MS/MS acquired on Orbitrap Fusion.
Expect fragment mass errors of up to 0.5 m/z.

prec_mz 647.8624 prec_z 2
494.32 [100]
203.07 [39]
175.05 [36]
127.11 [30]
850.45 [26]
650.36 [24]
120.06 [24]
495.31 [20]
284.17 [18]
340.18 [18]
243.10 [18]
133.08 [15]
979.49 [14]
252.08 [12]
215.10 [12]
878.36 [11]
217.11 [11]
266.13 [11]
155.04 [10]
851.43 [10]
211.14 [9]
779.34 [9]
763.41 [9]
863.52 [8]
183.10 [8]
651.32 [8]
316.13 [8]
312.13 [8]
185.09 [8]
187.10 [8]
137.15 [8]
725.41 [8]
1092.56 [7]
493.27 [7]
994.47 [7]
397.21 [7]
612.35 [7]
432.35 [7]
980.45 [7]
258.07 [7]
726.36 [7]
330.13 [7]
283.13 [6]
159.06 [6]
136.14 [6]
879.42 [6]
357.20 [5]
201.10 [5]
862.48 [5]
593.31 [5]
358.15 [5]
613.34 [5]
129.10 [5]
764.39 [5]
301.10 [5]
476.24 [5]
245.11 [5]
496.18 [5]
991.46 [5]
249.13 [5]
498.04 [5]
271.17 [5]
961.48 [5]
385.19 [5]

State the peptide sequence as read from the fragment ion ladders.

Charge 2+ and m/z 647.8624 put the neutral mass of the precursor at 1293.710 Da.

y series (read from the C-terminus; start 19.018, water plus a proton):
y ion 155.04: +136.02 = a gap, not read here
y ion 284.17: +129.13 = E
y ion 397.21: +113.04 = L/I
y ion 494.32: +97.11 = P
y ion 593.31: +98.99 = V
y ion 650.36: +57.05 = G
y ion 763.41: +113.05 = L/I
y ion 850.45: +87.04 = S
y ion 979.49: +129.04 = E
y ion 1092.56: +113.07 = L/I
Spacing between the final y ion and MH+: 202.16 = a gap that could be A + M, or D + S, or T + T

b series read N-terminus first; origin at a proton (1.007):
b2 203.07: +202.06 = a gap that could be A + M, or D + S, or T + T
b3 316.13: +113.06 = L/I

These singly charged ions give only part of the sequence: [202.06]LESLGVPLE[136.02]. Read L as L or I.

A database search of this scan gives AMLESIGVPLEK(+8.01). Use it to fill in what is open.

202.06 = AM (calculated 202.078)
136.02 = K(+8.01) (calculated 136.109)
Its calculated mass is 1293.709 Da, and the precursor gives 1293.710.

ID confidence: high
Ion assignments: {"137.15": "y1-H2O", "155.04": "y1", "175.05": "a2", "185.09": "b2-H2O", "203.07": "b2", "266.13": "y2-H2O", "284.17": "y2", "316.13": "b3", "397.21": "y3", "476.24": "y4-H2O", "494.32": "y4", "495.31": "y4 isotope", "593.31": "y5", "612.35": "y11^2+", "650.36": "y6", "651.32": "y6 isotope", "763.41": "y7", "764.39": "y7 isotope", "850.45": "y8", "851.43": "y8 isotope", "961.48": "y9-H2O", "979.49": "y9", "980.45": "y9 isotope", "1092.56": "y10"}